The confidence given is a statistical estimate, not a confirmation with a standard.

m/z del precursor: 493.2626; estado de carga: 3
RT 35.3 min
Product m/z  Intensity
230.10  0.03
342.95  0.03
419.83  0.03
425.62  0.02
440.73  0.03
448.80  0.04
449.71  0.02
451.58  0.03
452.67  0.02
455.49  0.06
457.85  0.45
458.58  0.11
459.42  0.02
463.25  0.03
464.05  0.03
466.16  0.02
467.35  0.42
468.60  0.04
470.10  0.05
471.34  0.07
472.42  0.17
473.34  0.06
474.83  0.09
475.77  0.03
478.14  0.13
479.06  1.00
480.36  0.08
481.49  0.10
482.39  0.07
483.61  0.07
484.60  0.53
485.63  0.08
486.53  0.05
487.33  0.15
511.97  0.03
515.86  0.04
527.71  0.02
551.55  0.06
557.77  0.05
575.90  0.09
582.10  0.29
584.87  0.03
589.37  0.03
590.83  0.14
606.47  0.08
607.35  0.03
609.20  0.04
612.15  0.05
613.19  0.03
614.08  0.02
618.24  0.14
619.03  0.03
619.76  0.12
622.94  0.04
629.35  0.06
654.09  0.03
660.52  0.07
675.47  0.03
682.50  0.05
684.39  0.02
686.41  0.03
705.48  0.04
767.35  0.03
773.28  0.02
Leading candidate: [+43.0058]-AKDEQSAVSMLKK 30%
Measured neutral mass: 1476.766 Da
Identified fragments:
606.47 → y5
607.35 → y5 13C
618.24 → y11++
705.48 → y6
773.28 → b7

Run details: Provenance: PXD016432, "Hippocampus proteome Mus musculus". The biological source of the sample is Mus musculus. The proteins were cleaved with trypsin. The spectra come from Orbitrap Fusion ETD, and fragmentation was by CID. Expect fragment mass errors of up to 0.5 m/z.